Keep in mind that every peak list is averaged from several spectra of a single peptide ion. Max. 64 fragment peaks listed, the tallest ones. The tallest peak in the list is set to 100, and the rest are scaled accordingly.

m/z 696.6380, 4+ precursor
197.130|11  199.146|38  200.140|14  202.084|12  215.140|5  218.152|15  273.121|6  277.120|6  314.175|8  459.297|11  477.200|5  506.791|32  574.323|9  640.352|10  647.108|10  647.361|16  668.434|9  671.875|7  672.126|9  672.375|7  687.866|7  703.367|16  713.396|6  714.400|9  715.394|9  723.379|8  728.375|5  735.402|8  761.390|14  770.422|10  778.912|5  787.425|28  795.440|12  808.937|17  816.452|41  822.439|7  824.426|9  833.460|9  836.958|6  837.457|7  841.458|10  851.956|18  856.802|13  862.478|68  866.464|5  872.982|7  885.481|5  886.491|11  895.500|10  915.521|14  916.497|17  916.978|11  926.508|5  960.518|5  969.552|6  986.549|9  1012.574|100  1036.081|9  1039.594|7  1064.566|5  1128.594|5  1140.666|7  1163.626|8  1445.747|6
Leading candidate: VVSNANKVNLKFEEAKPVLEDQLAK, 99%
PTMs: none
Elemental formula: C124H207N33O39
Monoisotopic mass: 2782.5229 Da
Protein match: TraT complement resistance protein (traT, P13979)
Position in protein: 214-238
Protein's organism: Escherichia coli
Fragment assignments:
197.130 internal-PV
199.146 b2
200.140 y2-18
202.084 internal-SN
218.152 y2
273.121 internal-SNA
277.120 internal-FE
459.297 y4
477.200 internal-FEEA
506.791 y9^2+
574.323 y5
647.108 y23^4+
647.361 y23^4+ isotope
671.875 y24^4+
672.126 y24^4+ isotope
672.375 y24^4+ 2nd isotope
703.367 y6
713.396 b7
735.402 y13^2+
808.937 y14^2+
816.452 y7
822.439 b15^2+
833.460 y22^3+
862.478 y23^3+
872.982 y15^2+
886.491 b16^2+
895.500 y24^3+
915.521 y8
926.508 b9
986.549 y17^2+
1012.574 y9
1036.081 y18^2+
1039.594 b10
1140.666 y10

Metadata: The biological source of the sample is Escherichia coli. Fragmentation: HCD.